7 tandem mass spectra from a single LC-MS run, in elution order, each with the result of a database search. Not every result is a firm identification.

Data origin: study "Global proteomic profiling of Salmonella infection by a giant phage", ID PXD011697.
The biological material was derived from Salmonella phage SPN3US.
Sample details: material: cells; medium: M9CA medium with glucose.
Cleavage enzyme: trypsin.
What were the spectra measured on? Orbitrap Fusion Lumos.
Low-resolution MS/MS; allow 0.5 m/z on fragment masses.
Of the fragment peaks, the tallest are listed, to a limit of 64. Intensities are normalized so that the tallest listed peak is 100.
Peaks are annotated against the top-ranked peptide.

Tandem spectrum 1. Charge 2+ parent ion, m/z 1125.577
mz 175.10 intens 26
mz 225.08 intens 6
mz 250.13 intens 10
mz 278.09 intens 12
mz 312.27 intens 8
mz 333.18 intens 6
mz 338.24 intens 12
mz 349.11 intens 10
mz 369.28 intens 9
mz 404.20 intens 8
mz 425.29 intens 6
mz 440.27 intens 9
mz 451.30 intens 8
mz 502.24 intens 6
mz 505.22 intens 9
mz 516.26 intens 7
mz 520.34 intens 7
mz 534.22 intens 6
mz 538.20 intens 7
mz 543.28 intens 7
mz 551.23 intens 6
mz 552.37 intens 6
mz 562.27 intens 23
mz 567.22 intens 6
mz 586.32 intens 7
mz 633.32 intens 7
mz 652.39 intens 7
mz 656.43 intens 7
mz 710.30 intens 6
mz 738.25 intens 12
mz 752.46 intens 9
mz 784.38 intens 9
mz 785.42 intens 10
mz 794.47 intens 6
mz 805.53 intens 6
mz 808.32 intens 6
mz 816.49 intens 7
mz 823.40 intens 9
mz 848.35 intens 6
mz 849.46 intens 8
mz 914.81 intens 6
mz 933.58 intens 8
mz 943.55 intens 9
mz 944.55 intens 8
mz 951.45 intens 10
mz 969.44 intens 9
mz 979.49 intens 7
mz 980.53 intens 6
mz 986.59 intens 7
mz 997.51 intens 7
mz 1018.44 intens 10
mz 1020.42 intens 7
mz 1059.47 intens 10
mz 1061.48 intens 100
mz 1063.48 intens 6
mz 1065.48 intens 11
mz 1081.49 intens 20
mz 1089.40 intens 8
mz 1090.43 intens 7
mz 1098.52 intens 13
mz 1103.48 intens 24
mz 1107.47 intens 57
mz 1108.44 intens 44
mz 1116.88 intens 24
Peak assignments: 175.10 is y1, 250.13 is a2, 278.09 is b2, 333.18 is y3, 349.11 is b3, 404.20 is y4, 505.22 is y5, 534.22 is a5, 562.27 is b5, 951.45 is y17++, 1020.42 is y9, 1116.88 is parent-H2O++
Top candidate: NYAGRPTALTK(cam)C(cam)QNITAGTR (0.70)

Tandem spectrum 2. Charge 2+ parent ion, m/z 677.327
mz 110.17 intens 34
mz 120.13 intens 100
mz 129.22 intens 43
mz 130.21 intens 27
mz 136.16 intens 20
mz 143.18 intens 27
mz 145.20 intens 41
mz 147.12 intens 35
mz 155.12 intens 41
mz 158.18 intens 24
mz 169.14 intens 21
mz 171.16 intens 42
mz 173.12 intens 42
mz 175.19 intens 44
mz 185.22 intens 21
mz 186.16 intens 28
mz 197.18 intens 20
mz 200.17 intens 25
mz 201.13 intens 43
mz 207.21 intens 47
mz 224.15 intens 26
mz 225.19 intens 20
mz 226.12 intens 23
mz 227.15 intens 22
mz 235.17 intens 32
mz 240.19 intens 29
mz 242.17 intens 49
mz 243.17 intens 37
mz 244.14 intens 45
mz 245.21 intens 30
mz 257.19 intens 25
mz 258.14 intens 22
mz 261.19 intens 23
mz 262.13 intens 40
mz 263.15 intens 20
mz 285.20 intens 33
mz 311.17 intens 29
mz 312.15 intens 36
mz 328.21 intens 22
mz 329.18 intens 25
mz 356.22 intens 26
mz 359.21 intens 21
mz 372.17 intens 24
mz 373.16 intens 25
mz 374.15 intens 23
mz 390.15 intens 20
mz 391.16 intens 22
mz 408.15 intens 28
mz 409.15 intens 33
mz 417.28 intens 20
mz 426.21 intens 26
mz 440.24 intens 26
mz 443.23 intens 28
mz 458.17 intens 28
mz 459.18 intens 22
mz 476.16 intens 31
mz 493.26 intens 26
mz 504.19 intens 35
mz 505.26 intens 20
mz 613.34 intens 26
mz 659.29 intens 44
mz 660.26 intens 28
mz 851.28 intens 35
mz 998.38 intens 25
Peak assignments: 120.13 is F immonium, 143.18 is a2, 147.12 is y1, 171.16 is b2, 257.19 is a3 or y2-H2O, 285.20 is b3, 328.21 is a4, 356.22 is b4, 426.21 is y6++, 493.26 is y3, 851.28 is y6, 998.38 is y7
Top candidate: VANAFTQEW(diox)QK (0.90)
Calculated monoisotopic mass: 1352.6361 Da
Intensity explained: 22%
Order not fixed by the main ion series: V1-A2, T6-E8, W9-Q10

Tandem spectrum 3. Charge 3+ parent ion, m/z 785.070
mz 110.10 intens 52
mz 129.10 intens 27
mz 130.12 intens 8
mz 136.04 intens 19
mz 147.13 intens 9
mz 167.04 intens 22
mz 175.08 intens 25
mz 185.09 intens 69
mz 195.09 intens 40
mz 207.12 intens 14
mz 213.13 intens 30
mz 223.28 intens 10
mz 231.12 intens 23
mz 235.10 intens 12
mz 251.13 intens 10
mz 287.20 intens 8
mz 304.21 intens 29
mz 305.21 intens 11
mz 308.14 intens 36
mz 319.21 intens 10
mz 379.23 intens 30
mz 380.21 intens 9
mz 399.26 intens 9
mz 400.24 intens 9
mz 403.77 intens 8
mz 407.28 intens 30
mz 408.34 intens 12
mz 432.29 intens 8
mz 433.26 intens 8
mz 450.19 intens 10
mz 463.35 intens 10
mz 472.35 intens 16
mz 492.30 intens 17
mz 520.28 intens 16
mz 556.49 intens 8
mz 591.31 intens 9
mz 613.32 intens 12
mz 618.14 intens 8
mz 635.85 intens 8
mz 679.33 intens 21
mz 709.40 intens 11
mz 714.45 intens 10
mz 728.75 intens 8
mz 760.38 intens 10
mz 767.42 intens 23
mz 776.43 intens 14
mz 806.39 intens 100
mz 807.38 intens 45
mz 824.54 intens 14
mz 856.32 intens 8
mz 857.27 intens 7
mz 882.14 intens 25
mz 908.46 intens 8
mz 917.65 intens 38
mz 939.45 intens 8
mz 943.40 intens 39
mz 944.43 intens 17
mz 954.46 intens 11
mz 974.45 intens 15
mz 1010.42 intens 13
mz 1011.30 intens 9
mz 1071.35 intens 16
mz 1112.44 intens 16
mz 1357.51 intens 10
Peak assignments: 110.10 is H immonium, 136.04 is Y immonium, 175.08 is y1, 185.09 is a2, 195.09 is b2-H2O, 213.13 is b2, 304.21 is y2, 379.23 is a4, 403.77 is y6++, 407.28 is b4, 433.26 is y3, 472.35 is y7++, 492.30 is a5, 520.28 is b5, 591.31 is b6, 709.40 is y5, 714.45 is y18+++, 806.39 is y6, 807.38 is y6 13C, 824.54 is y13++, 882.14 is y14++, 908.46 is y15-H2O++, 917.65 is y15++, 943.40 is y7, 944.43 is y7 13C, 974.45 is y16++, 1071.35 is y18++ or y8
Top candidate: VIGHLAN(deam)GNLEYKHPYLEER (0.90)
Calculated monoisotopic mass: 2352.1862 Da
Intensity explained: 62%
Order not fixed by the main ion series: V1-I2, G3-H4, G8-K13, Y16-L17

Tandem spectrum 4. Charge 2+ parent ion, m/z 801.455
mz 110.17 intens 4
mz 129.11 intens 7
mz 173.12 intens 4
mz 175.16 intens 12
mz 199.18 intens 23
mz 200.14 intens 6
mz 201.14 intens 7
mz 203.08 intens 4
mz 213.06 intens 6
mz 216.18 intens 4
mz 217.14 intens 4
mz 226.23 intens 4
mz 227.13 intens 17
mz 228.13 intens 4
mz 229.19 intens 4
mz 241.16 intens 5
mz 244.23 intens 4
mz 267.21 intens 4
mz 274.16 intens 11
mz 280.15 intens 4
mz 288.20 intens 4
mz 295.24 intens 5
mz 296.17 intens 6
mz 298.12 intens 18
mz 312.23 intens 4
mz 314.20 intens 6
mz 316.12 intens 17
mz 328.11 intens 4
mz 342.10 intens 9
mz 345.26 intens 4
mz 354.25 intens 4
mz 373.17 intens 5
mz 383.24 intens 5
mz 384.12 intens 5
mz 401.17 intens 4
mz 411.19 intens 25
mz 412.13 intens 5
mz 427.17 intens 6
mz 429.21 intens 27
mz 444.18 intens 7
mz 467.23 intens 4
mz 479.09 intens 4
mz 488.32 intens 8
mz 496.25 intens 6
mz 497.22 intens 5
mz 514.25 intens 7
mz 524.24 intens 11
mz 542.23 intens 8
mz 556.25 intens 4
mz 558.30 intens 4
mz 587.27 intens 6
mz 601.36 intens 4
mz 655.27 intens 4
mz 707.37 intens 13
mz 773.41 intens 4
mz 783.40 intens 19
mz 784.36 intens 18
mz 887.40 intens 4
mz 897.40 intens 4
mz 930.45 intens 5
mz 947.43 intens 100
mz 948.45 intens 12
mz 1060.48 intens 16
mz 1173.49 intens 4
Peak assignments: 175.16 is y1, 199.18 is a2, 227.13 is b2, 312.23 is y2, 314.20 is a3, 342.10 is b3, 354.25 is y7++, 383.24 is y3, 401.17 is a4, 411.19 is b4-H2O, 429.21 is b4, 497.22 is y5, 514.25 is a5, 524.24 is b5-H2O, 542.23 is b5, 587.27 is y11++, 655.27 is b6, 707.37 is y7, 930.45 is y9-NH3, 947.43 is y9, 948.45 is y9 13C, 1060.48 is y10
Top candidate: LIDSIIPE(me)PLGGAHR (0.85)
Calculated monoisotopic mass: 1600.8937 Da
Intensity explained: 56%
Order not fixed by the main ion series: P7-E8, P9-L10

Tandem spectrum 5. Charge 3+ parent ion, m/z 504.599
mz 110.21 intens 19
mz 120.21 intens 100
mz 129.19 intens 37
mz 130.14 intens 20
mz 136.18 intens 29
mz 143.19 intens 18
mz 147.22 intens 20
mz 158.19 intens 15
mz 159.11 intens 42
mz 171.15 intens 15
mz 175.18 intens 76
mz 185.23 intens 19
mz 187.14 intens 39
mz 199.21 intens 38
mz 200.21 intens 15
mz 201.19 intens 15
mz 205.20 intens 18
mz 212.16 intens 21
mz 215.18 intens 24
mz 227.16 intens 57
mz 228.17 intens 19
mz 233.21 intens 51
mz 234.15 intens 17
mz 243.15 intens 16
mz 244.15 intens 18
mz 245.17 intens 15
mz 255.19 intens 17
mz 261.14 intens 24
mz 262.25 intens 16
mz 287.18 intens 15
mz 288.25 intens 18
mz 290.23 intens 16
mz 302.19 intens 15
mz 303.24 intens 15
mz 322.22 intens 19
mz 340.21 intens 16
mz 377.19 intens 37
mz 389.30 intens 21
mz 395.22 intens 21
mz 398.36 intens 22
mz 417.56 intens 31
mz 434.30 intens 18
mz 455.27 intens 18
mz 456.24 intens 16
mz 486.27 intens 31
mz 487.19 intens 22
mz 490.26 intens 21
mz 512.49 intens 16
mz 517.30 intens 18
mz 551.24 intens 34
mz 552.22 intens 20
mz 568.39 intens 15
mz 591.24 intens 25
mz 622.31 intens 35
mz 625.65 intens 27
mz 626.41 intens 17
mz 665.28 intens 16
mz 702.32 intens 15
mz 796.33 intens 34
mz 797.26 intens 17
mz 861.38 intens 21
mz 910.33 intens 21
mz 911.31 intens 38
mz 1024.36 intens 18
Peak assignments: 110.21 is H immonium, 129.19 is y1-H2O, 147.22 is y1, 199.21 is a2, 227.16 is b2, 243.15 is y2-NH3, 340.21 is b3-H2O, 512.49 is y8++, 568.39 is b9-H2O++, 910.33 is b7
Top candidate: (+26)-EAMMQHRKDVLK (0.35)

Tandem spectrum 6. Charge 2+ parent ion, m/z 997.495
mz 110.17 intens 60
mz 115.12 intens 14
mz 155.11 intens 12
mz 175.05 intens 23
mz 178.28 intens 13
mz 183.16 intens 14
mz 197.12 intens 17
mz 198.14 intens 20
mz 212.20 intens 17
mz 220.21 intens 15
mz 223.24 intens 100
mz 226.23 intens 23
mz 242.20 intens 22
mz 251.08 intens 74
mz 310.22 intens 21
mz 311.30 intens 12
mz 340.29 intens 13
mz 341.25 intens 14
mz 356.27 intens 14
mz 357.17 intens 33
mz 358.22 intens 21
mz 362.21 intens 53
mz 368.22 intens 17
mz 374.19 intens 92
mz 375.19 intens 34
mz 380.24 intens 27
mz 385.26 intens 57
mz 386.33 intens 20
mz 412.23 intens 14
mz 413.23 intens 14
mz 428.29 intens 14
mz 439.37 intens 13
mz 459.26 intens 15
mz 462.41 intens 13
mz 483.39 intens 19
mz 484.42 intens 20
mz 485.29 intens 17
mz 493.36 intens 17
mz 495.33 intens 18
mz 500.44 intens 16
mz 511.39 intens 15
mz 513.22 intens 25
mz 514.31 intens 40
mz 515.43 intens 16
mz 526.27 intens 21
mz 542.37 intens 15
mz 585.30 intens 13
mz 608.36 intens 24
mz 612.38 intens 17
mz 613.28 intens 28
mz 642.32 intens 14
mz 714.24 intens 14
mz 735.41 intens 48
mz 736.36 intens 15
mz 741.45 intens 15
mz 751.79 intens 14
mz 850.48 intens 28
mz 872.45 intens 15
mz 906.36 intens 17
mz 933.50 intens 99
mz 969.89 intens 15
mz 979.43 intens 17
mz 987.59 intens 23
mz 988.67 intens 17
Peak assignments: 175.05 is y1, 223.24 is a2, 251.08 is b2, 362.21 is b3-H2O, 380.24 is b3, 385.26 is y3-NH3, 386.33 is y3-NH3 13C, 459.26 is y4, 493.36 is b4, 608.36 is b5, 735.41 is y6, 736.36 is y6 13C, 850.48 is y7, 872.45 is y15++, 987.59 is y8
Top candidate: HIEIN(deam)GDNLHDYLGVQR (0.90); alternatively HIEINGDN(deam)LHDYLGVQR (0.10)
Too few site-determining ions to place the modification firmly.
Calculated monoisotopic mass: 1992.9654 Da
Intensity explained: 33%
Order not fixed by the main ion series: H1-I2, G6-L9, Y12-L13, G14-Q16

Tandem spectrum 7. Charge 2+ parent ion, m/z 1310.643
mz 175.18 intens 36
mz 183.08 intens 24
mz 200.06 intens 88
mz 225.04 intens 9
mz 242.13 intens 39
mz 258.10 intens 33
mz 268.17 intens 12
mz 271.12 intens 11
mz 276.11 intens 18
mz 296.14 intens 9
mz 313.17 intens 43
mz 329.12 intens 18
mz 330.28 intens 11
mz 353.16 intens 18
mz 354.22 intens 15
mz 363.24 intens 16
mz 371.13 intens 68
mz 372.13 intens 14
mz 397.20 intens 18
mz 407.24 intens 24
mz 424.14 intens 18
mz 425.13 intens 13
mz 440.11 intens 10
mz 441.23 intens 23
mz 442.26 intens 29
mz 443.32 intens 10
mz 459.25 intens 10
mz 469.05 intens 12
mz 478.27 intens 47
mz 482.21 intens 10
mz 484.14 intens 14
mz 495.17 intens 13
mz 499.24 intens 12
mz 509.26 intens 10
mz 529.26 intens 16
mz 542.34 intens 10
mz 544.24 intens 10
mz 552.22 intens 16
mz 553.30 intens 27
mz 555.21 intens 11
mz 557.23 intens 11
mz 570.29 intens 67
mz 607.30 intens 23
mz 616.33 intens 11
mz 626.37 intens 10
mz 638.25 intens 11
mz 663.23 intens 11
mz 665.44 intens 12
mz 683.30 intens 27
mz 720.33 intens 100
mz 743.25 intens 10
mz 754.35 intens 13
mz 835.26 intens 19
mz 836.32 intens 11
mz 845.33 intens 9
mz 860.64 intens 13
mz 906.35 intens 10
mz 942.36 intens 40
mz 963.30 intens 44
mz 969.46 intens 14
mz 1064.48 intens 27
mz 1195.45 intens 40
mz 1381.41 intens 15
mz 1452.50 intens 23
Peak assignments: 175.18 is y1, 183.08 is b2-NH3, 200.06 is b2, 258.10 is y2-H2O, 276.11 is y2, 296.14 is b3-NH3, 313.17 is b3, 407.24 is y3, 424.14 is b4-NH3, 441.23 is b4, 478.27 is y4, 542.34 is a5, 552.22 is b5-H2O, 553.30 is b5-NH3, 570.29 is b5, 607.30 is y5, 683.30 is b6, 720.33 is y6, 754.35 is b7, 835.26 is y7, 836.32 is y7 13C, 906.35 is y8, 963.30 is y9, 969.46 is y18++, 1064.48 is y10, 1195.45 is y11, 1452.50 is y14
Top candidate: AQLQEIAQTK(cam)AADMTGADIEAMTR (0.70)